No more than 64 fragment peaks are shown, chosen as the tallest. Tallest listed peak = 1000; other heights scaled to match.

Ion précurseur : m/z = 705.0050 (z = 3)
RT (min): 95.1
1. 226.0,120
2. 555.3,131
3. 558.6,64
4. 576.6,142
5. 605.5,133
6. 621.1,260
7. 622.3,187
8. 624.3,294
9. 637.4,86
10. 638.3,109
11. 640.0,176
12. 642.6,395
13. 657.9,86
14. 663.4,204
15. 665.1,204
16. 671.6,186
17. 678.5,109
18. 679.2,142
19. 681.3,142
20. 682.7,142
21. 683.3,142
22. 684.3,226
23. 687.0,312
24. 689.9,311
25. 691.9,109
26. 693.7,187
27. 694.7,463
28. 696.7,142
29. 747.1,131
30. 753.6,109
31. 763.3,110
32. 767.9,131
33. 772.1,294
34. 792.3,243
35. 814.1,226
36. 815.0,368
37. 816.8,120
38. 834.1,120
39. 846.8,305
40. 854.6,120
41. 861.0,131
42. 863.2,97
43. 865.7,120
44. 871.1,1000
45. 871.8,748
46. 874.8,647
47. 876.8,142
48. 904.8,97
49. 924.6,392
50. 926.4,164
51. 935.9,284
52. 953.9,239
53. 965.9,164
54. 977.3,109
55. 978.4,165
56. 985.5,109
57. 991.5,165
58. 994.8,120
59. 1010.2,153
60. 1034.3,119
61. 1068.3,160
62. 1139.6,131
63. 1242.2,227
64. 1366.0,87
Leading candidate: M[Oxidation]FTAGIDLMDMASDILQPK
Confidence: 55%
Not ruled out: MFTAGIDLM[Oxidation]DMASDILQPK (5%)
Too few site-determining ions to place the modification firmly.
Matched peaks under the best match:
ion	m/z
y12(2+)	681.3
b15(2+)	815.0
b16(2+)	871.8
b17-H2O(2+)	926.4
b11	1242.2

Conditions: Sample: Homo sapiens. The sample: strain: PC-3; material: cells; health: lung adenocarcinoma. The protease used was trypsin. Peptides were fragmented with CID and the spectra were recorded on LTQ Orbitrap. Fragment tolerance: 0.5 m/z.